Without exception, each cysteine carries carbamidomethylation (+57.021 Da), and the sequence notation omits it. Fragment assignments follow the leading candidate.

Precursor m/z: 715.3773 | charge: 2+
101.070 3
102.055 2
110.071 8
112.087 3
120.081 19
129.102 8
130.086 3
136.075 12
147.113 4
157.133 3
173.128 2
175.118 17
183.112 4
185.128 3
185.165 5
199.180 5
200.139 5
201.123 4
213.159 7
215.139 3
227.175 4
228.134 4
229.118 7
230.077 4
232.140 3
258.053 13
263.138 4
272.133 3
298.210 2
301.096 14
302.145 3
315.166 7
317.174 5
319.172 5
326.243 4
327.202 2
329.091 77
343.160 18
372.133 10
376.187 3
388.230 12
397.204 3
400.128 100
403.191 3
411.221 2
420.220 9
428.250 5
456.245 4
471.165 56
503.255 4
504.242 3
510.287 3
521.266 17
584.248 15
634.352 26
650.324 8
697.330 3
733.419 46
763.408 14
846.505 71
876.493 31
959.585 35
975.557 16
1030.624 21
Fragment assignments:
- y1+, 175.118
- y2+, 232.140
- y3+, 319.172
- y4+, 420.220
- y5+, 521.266
- y6+, 634.352
- y7+, 733.419
- y8+, 846.505
- y9+, 959.585
- y10+, 1030.624
- b2+, 258.053
- b3+, 329.091
- b4+, 400.128
- b5+, 471.165
- b6+, 584.248
- b7+, 697.330
- y3-NH3+, 302.145
- y4-NH3+, 403.191
- y5-H2O+, 503.255
- y5-NH3+, 504.242
- a3+, 301.096
- a4+, 372.133
- internal-AI-CO, 157.133
- internal-AI, 185.128
- internal-IV-CO, 185.165
- internal-II-CO, 199.180
- internal-IV, 213.159
- internal-IT, 215.139
- internal-II, 227.175
- internal-AII, 298.210
- internal-IIV, 326.243
- internal-AAAI, 327.202
- imm. R-NH3, 112.087
Assignment: CN[Ammonia-loss]AAAIIVITTSGR
Match confidence: 75%
Close rivals: none

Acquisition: The sample was taken from Schistosoma mansoni. Experimental condition: material: male head; time: adult, 45 days after mouse infection; sex: male. Proteolysis was carried out with trypsin.